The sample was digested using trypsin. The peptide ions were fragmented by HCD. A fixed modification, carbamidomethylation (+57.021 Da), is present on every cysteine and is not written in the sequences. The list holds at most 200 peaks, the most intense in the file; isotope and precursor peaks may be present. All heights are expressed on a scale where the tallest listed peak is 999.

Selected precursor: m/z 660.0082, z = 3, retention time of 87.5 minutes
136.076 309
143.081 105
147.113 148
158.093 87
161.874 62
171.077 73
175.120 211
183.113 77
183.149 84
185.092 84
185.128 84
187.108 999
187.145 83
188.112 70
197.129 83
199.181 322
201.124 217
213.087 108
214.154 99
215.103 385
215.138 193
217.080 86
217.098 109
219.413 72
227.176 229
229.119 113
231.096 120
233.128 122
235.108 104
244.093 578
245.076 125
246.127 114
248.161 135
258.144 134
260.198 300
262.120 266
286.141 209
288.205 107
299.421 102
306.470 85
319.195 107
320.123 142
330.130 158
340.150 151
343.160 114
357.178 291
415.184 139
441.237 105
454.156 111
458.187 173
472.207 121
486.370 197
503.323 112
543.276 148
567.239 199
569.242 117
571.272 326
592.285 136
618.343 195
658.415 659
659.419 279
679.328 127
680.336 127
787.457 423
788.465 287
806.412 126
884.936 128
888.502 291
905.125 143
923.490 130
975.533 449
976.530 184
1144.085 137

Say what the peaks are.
[(147.113, "y_1"), (187.108, "a_2"), (187.145, "y_3++"), (188.112, "a_2 isotope"), (215.103, "b_2"), (260.198, "y_2"), (286.141, "IDG internal"), (320.123, "DGF internal"), (330.130, "b_3"), (343.160, "VDQ internal"), (357.178, "DQL internal"), (415.184, "EGDL internal"), (458.187, "b_4"), (486.370, "y_4"), (543.276, "a_5"), (571.272, "b_5"), (787.457, "y_7"), (788.465, "y_7 isotope"), (888.502, "y_8"), (923.490, "y_17-NH3++"), (975.533, "y_9"), (976.530, "y_9 isotope")]

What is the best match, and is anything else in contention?
DVDQLIDGFSTEGDLLLK
Certainty: 99%
Alternative assignments: none in contention

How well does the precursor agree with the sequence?
Theoretical m/z = 660.0054, thus error = +4.3 ppm.